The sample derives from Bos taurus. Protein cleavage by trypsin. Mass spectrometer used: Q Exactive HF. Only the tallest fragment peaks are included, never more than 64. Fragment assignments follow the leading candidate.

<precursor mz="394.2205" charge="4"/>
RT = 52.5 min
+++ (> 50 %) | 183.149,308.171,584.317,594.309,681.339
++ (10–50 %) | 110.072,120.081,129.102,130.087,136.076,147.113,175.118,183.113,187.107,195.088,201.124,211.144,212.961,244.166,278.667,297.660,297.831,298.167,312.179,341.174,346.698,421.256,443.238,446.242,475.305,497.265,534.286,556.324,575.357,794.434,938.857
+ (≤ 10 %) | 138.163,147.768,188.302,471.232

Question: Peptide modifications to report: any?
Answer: No reportable modification.

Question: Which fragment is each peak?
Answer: y(1) +R 175.12, y(2) +H 312.18, y(4) +GQ 497.27, y(5) +P 594.31, y(5)^2 297.66, y(6) +S 681.34, y(6)^2 341.17, y(7) +L 794.43, y(8)^2 +P 446.24, y(8)^3 297.83, b(2) +GH 195.09, b(3) +L 308.17, b(4) +L 421.26, b(5) +Y 584.32, a(5) 556.32, int(LS-18) 183.11, int(PL-28) 183.15, int(LS) 201.12, int(PL) 211.14, imm. H 110.07, imm. Y 136.08

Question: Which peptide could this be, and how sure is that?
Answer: GHLLYVPLSPGQHR, 99%

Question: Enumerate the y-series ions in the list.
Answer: y1, y2, y4, y5, y6, y7 and y8.